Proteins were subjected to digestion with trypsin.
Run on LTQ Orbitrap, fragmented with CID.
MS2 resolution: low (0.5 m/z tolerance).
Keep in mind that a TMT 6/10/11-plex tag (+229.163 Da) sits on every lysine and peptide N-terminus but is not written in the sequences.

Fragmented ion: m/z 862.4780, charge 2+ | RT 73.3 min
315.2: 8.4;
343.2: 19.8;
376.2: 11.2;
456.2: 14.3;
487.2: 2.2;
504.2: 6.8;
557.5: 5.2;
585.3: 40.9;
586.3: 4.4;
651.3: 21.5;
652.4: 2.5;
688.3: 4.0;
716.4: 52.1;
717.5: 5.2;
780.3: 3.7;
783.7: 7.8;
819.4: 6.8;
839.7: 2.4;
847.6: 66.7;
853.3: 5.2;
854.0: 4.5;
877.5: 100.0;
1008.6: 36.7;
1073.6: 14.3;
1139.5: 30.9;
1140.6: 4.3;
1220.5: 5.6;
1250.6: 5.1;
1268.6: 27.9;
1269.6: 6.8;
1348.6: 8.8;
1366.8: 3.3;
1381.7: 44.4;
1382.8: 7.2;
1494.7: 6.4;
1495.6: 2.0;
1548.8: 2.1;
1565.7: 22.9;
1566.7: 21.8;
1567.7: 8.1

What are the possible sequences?
IIEMMPEFQK (0.99)

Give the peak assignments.
376.2 is y1, 504.2 is y2, 651.3 is y3, 780.3 is y4, 877.5 is y5, 1008.6 is y6, 1139.5 is y7, 1268.6 is y8, 1381.7 is y9, 343.2 is b1, 456.2 is b2, 585.3 is b3, 716.4 is b4, 847.6 is b5, 1073.6 is b7, 1220.5 is b8, 1348.6 is b9, 487.2 is y2-17, 1250.6 is y8-18, 315.2 is a1, 557.5 is a3, 688.3 is a4, 819.4 is a5, 853.3 is precursor-18^2+, 586.3 is b3 13C, 652.4 is y3 13C, 717.5 is b4 13C, 1140.6 is y7 13C, 1269.6 is y8 13C, 1382.8 is y9 13C

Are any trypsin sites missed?
Missed sites: 0.

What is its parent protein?
Cytosolic 5'-nucleotidase 3A (NT5C3A, Q9H0P0), residues 48 to 57.